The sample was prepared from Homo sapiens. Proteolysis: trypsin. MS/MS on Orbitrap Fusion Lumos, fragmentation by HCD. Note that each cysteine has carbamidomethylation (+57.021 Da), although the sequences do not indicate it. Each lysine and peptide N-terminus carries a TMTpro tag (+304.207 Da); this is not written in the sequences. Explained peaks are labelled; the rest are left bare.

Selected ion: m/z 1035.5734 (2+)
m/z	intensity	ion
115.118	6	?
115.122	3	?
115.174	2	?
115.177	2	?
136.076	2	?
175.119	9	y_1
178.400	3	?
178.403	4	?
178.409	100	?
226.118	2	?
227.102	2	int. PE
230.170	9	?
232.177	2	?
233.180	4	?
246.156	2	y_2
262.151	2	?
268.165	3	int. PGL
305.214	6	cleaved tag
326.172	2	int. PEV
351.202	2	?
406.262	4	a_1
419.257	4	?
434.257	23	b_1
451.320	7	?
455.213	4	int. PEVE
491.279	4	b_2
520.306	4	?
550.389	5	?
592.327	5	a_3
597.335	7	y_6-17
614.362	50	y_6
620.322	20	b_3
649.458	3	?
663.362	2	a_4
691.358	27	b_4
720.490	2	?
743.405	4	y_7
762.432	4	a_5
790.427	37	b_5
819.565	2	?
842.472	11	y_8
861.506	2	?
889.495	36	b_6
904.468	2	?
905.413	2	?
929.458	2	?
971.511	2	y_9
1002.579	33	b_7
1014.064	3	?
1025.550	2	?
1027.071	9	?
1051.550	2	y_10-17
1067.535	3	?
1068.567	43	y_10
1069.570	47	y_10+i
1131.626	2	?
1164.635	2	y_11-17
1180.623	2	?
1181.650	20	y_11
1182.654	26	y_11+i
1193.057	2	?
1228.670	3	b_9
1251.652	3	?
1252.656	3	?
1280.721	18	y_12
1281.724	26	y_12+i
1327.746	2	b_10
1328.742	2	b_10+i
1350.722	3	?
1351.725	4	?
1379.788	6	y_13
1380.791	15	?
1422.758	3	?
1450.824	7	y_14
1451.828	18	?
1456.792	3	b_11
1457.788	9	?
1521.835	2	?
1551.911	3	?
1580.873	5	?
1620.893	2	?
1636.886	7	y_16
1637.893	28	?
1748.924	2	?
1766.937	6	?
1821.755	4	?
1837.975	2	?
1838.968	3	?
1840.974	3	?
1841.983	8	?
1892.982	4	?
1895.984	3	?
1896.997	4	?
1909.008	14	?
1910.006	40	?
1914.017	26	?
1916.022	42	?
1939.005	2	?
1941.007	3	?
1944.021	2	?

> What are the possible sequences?
EGEAVVLPEVEPGLTAR (prob. 0.99)